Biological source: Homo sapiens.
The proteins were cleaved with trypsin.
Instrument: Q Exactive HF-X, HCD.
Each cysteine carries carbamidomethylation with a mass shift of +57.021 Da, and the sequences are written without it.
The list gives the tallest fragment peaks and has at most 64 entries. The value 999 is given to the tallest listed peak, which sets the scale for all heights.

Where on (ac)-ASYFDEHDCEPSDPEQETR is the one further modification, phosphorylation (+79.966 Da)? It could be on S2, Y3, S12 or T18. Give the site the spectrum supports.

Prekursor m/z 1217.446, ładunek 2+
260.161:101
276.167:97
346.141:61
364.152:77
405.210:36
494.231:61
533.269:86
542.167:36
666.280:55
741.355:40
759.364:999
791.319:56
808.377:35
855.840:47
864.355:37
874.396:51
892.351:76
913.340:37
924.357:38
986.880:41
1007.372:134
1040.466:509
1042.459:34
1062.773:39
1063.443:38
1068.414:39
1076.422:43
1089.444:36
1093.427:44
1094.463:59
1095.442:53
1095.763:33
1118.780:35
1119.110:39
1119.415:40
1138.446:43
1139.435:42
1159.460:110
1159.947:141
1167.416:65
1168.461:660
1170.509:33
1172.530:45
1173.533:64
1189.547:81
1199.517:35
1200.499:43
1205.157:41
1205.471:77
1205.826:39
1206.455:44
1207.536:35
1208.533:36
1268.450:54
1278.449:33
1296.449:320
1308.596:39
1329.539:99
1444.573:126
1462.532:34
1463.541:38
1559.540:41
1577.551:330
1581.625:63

Compatible with y2+ at 276.167, y4+ at 533.269 and y6+ at 759.364: S12. Not compatible: T18. Fits S12, not Y3: b3+ at 364.152, b8+ at 1007.372 and b10+ at 1296.449. S12 fits b3+ at 364.152, b8+ at 1007.372 and b10+ at 1296.449; the alternative, S2, fails to. It is on S12, making the peptide (ac)-ASYFDEHDCEPS(ph)DPEQETR.

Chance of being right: 99%
Ion assignments: y6+ at 759.364; precursor-H3PO4++ at 1168.461; y9-H3PO4+ at 1040.466; b13-H3PO4+ at 1577.551; b10+ at 1296.449; b8+ at 1007.372; y12-H3PO4+ at 1444.573; y11-H3PO4+ at 1329.539; y2+ at 276.167; y4+ at 533.269; b3+ at 364.152; b7+ at 892.351; b9+ at 1167.416; y13-H3PO4+ at 1581.625; b3-H2O+ at 346.141; y13-H3PO4++ at 791.319; a10+ at 1268.450; y7+ at 874.396; y14-H3PO4++ at 855.840; y9+ at 1138.446; y16-H3PO4++ at 986.880; y6-H2O+ at 741.355; y17-H3PO4++ at 1068.414; b12-H3PO4+ iso1 at 1463.541; a7+ at 864.355; int EHDC at 542.167; y3+ at 405.210; b12-H3PO4+ at 1462.532; b10-H2O+ at 1278.449